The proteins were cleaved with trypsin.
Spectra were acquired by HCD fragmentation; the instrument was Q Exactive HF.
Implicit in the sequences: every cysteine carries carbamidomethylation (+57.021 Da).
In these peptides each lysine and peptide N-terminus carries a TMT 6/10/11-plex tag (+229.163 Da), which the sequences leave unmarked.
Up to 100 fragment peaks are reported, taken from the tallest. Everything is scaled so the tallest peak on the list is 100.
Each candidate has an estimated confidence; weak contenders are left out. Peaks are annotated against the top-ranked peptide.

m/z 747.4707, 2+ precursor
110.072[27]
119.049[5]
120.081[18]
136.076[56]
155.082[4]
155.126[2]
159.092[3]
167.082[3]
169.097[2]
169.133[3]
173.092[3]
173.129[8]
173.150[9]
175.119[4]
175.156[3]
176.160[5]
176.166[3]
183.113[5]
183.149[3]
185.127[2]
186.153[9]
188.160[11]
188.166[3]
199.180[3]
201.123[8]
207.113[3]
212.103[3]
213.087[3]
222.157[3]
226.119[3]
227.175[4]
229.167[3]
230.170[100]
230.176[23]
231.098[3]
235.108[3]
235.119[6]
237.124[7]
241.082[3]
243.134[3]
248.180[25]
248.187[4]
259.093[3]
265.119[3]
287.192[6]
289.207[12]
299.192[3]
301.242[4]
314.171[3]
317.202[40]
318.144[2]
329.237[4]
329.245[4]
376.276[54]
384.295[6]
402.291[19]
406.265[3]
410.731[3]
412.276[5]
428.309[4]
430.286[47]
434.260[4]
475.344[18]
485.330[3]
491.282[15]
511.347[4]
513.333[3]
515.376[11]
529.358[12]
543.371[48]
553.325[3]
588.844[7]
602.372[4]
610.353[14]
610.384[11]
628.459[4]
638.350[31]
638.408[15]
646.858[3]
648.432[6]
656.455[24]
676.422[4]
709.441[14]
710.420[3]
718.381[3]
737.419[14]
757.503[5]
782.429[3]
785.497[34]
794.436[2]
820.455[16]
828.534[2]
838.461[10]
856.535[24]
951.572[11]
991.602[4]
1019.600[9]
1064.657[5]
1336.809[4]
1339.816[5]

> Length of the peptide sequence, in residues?
Number of residues: 9.

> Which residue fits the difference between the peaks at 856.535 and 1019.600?
The gap equals 163.065 and corresponds to tyrosine (Y), which has a residue mass of 163.063.

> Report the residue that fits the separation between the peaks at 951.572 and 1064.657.
It works out to 113.085, which fits leucine or isoleucine (L/I) (residue mass 113.084).

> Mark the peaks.
- 376.276: y1 +K
- 475.344: y2 +V
- 638.408: y3 +Y
- 709.441: y4 +A
- 951.572: y6 +LE
- 1064.657: y7 +L
- 317.202: b1 +S
- 430.286: b2 +L
- 543.371: b3 +L
- 656.455: b4 +L
- 785.497: b5 +E
- 856.535: b6 +A
- 1019.600: b7 +Y
- 412.276: b2-H2O
- 289.207: a1
- 402.291: a2
- 515.376: a3
- 628.459: a4
- 757.503: a5
- 828.534: a6
- 991.602: a7
- 199.180: int LL-CO
- 207.113: int AY-CO
- 227.175: int LL
- 235.108: int AY
- 243.134: int LE
- 314.171: int LEA
- 136.076: Y immonium
- 230.170: cleaved tag

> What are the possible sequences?
SLLLEAYVK - 99%
Probably co-isolated: GFGFVTYATVEEVDAAM[Oxidation]NARPHK (4+, m/z 746.89): b2 434.260, b3 491.282, y2 513.333, y3 610.384, b4 638.350, b5 737.419, b6 838.461